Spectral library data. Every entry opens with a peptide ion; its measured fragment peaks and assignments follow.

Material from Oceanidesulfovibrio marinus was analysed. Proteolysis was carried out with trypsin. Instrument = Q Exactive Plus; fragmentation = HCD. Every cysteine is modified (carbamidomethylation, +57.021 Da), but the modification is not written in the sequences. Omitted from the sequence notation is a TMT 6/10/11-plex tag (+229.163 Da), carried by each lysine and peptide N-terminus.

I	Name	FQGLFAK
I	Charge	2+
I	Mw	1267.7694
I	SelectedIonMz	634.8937
mz  Height  Annotation
1114.659  35
1113.658  28
1110.648  30
1109.638  6
1039.612  10
911.519  5
893.524  8
892.548  15  y(6)
875.528  5  y(6)-NH3
871.974  6
825.539  28
822.470  10  b(5)
808.420  8
797.545  6
764.490  20  y(5)
763.447  6
726.471  34
707.467  6  y(4)
675.402  16  b(4)
669.449  8
652.404  5
651.403  4
647.407  6  a(4)
645.356  12
626.381  9  precursor-NH3^2
625.885  5  precursor-H2O^2
617.368  6
616.371  4
594.381  21  y(3)
570.379  5
562.318  10  b(3)
513.360  5
505.297  18  b(2)
504.336  5
477.302  5  a(2)
473.328  5
447.312  29  y(2)
444.244  14
442.322  6
420.219  6
377.240  32  b(1)
376.275  49  y(1)
361.175  8
349.243  12  a(1)
345.155  7
343.254  7
325.187  19
301.208  8
248.181  6
248.091  4
230.170  100  cleaved tag
226.118  60
198.124  7
188.159  5
176.160  7
175.119  6
173.150  6
158.726  5
158.718  6
136.076  23
120.081  18  immonium F
115.087  9
110.072  6
102.055  4
Conf.: very strong, 99%

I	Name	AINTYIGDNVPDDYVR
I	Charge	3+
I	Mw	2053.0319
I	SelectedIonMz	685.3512
mz  Height  Annotation
1331.715  7
1149.517  5  y(10)
948.954  8
948.455  6
905.526  5  b(6)
792.444  17  b(5)
764.357  30  y(6)
753.444  12
676.826  5
676.326  5
664.369  6
657.433  11
656.391  9
653.403  19
652.902  13
641.437  5
629.377  17  b(4)
628.405  100
627.402  12
619.364  12
611.800  13
611.370  4  b(4)-H2O
606.299  4
602.795  5
600.410  6
567.277  9
557.368  39
556.364  12
552.276  7  y(4)
529.374  5
528.333  5  b(3)
486.330  33
485.327  17
474.174  4
472.296  8
467.728  7
437.250  7  y(3)
431.086  12
430.088  28
429.088  20
418.728  4
414.291  19  b(2)
382.682  5  y(6)^2
376.275  12
361.025  12
359.212  9
359.027  43
357.066  7
355.069  22
343.253  19
341.016  5
315.259  8
299.061  8
285.009  4
248.180  8
239.094  16
230.170  28  cleaved tag
225.042  10
221.084  6
220.493  5
175.119  7  y(1)
167.055  7
149.045  5
136.075  33  immonium Y
Conf.: very strong, 98%

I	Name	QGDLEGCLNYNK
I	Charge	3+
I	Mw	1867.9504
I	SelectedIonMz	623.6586
mz  Height  Annotation
1092.630  16
1089.618  36
1088.619  19
1017.577  9
989.455  38  b(7)
961.460  8  a(7)
903.537  12
901.454  13
898.446  18
880.512  7  y(5)
863.479  10  y(5)-NH3
829.425  29  b(6)
790.453  20
772.402  36  b(5)
767.424  37  y(4)
750.398  23  y(4)-NH3
739.429  12
689.371  28
653.381  53  y(3)
643.361  38  b(4)
629.344  48
618.401  46
615.365  20  a(4)
614.866  8
610.387  13
591.826  53
573.812  27
557.277  31
530.276  42  b(3)
508.206  12
505.320  8
490.319  73  y(2)
473.328  100
473.292  9  y(2)-NH3
457.296  17
443.753  9
433.297  9
415.216  11
386.705  18
376.275  84  y(1)
361.139  42
345.197  31
344.212  29
313.150  16
305.697  21
250.118  11
246.127  8
239.095  7
230.170  84  cleaved tag
228.134  10
225.043  9
220.407  9
220.393  16
198.076  55
186.087  9
175.119  22
170.081  8
156.077  8
155.972  8
155.964  10
136.076  32  immonium Y
133.043  26  immonium C(cam)
110.071  28
102.055  19  immonium E
Conf.: very strong, 99%

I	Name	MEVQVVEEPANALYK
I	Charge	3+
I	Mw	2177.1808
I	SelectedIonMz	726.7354
mz  Height  Annotation
1173.602  32  b(8)
1044.559  22  b(7)
1005.592  32  y(7)
988.566  6  y(7)-NH3
915.517  27  b(6)
908.540  8  y(6)
837.502  19  y(5)
827.498  4
816.448  63  b(5)
763.889  17
759.377  6
751.410  10
723.460  22  y(4)
717.380  61  b(4)
699.496  10
695.382  19
693.449  5
692.700  14
678.328  5
662.407  13
652.423  54  y(3)
642.809  7
614.407  61
596.396  7
589.317  18  b(3)
588.348  14
543.370  8
539.339  100  y(2)
503.299  11  y(7)^2
494.787  6  y(7)-NH3^2
490.250  12  b(2)
489.278  17
465.210  7
458.262  14
442.323  7
422.239  7
408.727  23
390.209  10
376.275  70  y(1)
359.193  20
358.160  6  int VEE
354.177  33  int PANA
329.238  8
283.140  35  int PAN
259.092  15  int EE
255.145  7
248.181  12
241.081  8  int EE-H2O
230.170  31  cleaved tag
229.118  16  int EV
201.123  5  int EV-CO
199.144  5  int VV
186.087  7  int AN
175.119  10
171.149  5  int VV-CO
169.133  6
169.097  18  int PA
158.092  6  int AN-CO
141.102  10  int PA-CO
136.076  31  immonium Y
120.081  40
110.071  9
102.055  15  immonium E
101.071  5  immonium Q
Conf.: very strong, 99%